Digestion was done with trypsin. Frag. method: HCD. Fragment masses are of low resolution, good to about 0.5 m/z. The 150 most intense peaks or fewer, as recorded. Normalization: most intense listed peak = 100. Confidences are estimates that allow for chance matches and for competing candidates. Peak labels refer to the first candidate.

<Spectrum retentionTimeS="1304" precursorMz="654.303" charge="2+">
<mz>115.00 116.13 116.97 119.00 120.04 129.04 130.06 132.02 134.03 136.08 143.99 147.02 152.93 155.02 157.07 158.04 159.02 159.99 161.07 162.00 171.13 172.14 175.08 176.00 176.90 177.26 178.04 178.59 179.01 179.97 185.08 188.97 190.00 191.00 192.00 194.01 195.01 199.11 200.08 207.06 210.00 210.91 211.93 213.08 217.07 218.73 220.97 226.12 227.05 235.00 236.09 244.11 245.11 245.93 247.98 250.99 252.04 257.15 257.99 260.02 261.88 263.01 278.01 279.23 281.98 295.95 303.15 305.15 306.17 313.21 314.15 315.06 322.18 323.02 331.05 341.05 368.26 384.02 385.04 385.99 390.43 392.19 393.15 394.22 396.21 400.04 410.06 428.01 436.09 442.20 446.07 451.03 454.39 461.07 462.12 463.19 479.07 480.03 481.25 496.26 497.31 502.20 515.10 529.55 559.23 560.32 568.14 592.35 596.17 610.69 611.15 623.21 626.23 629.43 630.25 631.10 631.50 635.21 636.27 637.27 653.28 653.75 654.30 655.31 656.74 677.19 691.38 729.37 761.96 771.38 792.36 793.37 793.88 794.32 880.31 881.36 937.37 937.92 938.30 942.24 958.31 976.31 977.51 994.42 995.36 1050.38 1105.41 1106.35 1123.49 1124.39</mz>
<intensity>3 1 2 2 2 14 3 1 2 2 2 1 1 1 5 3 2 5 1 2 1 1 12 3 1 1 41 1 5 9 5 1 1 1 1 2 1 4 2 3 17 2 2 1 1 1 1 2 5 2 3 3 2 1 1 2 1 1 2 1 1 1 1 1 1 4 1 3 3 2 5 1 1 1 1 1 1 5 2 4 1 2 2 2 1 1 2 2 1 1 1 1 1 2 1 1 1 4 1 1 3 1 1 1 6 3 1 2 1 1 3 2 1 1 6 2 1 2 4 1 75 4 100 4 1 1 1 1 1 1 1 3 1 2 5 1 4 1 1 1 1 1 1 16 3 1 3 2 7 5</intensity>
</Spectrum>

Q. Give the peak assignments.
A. 175.08: y1 +R, 303.15: y3 +AG, 502.20: y5 +AQ, 559.23: y6 +G, 630.25: y7 +A, 793.37: y8 +Y, 880.31: y9 +S, 937.37: y10 +G, 994.42: y11 +G, 1123.49: y12 +E, 185.08: b2 +SP, 314.15: b3 +E, 515.10: b6 +GGS, 295.95: b3-H2O, 136.08: immonium Y, 560.32: y6 M+1, 631.10: y7 M+1, 881.36: y9 M+1, 995.36: y11 M+1, 1124.39: y12 M+1

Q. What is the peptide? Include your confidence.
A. SPEGGSYAGAQAGR (prob. 99%)

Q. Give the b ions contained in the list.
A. b2, b3 and b6.

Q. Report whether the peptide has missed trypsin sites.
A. None were missed.